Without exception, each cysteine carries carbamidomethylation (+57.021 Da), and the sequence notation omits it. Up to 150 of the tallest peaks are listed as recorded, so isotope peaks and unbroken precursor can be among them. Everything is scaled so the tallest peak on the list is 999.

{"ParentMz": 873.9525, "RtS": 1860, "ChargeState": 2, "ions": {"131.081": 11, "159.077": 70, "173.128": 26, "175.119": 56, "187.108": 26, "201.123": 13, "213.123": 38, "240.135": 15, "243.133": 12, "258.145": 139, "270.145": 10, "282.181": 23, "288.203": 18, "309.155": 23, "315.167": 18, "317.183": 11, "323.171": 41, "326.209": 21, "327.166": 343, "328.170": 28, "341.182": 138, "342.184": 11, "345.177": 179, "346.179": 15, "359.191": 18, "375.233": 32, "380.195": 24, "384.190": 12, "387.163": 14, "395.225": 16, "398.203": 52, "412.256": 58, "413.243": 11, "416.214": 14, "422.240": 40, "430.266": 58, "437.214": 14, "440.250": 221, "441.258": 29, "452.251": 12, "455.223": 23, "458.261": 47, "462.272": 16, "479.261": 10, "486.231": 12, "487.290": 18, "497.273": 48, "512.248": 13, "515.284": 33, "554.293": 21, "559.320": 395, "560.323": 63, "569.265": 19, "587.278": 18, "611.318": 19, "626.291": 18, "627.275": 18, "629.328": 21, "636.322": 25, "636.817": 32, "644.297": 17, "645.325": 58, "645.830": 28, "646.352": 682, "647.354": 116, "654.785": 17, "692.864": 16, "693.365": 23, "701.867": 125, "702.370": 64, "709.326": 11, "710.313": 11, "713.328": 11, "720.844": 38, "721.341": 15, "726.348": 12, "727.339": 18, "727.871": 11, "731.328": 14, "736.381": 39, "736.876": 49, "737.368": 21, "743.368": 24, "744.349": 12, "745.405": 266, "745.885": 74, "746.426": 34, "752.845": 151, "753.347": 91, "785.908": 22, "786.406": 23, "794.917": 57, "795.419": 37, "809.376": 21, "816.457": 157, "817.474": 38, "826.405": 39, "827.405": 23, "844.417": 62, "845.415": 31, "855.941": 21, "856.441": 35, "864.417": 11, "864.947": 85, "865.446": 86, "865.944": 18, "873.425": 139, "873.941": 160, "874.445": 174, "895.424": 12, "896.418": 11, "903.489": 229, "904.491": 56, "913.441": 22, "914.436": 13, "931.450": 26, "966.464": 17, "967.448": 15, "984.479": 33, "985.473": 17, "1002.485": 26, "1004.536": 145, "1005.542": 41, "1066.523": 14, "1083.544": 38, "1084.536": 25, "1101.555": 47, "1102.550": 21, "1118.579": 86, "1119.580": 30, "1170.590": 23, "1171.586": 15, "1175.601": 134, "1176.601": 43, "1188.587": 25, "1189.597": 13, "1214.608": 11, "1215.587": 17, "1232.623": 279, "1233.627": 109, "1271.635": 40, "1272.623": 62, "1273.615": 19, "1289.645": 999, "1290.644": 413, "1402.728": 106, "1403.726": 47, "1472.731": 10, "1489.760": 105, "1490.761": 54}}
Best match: SAVSIGGGNTSAVSPSSIR
Probability: 0.99
Modified residues: none | Bonds covered: 16 of 18 | Measured neutral mass: 1745.890 Da
Annotated peaks: [(175.119, "y1"), (288.203, "y2"), (375.233, "y3"), (559.320, "y5"), (646.352, "y6"), (816.457, "y8"), (903.489, "y9"), (452.251, "y9^2"), (1004.536, "y10"), (1118.579, "y11"), (1175.601, "y12"), (1232.623, "y13"), (1289.645, "y14"), (645.325, "y14^2"), (1402.728, "y15"), (701.867, "y15^2"), (1489.760, "y16"), (794.917, "y17^2"), (159.077, "b2"), (258.145, "b3"), (345.177, "b4"), (458.261, "b5"), (515.284, "b6"), (629.328, "b8"), (743.368, "b9"), (844.417, "b10"), (931.450, "b11"), (1002.485, "b12"), (1101.555, "b13"), (1188.587, "b14"), (1214.608, "y13-H2O"), (1215.587, "y13-NH3"), (1271.635, "y14-H2O"), (1272.623, "y14-NH3"), (636.322, "y14-H2O^2"), (636.817, "y14-NH3^2"), (692.864, "y15-H2O^2"), (1472.731, "y16-NH3"), (736.381, "y16-H2O^2"), (736.876, "y16-NH3^2"), (785.908, "y17-H2O^2"), (240.135, "b3-H2O"), (327.166, "b4-H2O"), (440.250, "b5-H2O"), (497.273, "b6-H2O"), (554.293, "b7-H2O"), (611.318, "b8-H2O"), (726.348, "b9-NH3"), (826.405, "b10-H2O"), (913.441, "b11-H2O"), (984.479, "b12-H2O"), (1083.544, "b13-H2O"), (131.081, "a2"), (317.183, "a4"), (430.266, "a5"), (487.290, "a6"), (864.947, "precursor-H2O^2"), (173.128, "int(SI-CO)"), (187.108, "int(VS)"), (201.123, "int(SI)"), (315.167, "int(SIGG)"), (359.191, "int(TSAV)"), (328.170, "b4-H2O iso1"), (346.179, "b4 iso1"), (441.258, "b5-H2O iso1"), (560.323, "y5 iso1"), (645.830, "y14^2 iso1"), (647.354, "y6 iso1"), (693.365, "y15-H2O^2 iso1"), (702.370, "y15^2 iso1"), (786.406, "y17-H2O^2 iso1"), (795.419, "y17^2 iso1"), (827.405, "b10-H2O iso1"), (845.415, "b10 iso1"), (865.446, "precursor-H2O^2 iso1"), (865.944, "precursor-H2O^2 iso2"), (904.491, "y9 iso1"), (914.436, "b11-H2O iso1"), (1005.542, "y10 iso1"), (1102.550, "b13 iso1"), (1119.580, "y11 iso1"), (1176.601, "y12 iso1"), (1189.597, "b14 iso1"), (1233.627, "y13 iso1"), (1273.615, "y14-NH3 iso1"), (1290.644, "y14 iso1"), (1403.726, "y15 iso1"), (1490.761, "y16 iso1")]

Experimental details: Sample conditions: run type: standard. The fragments were produced by HCD. The peptides are synthetic standards.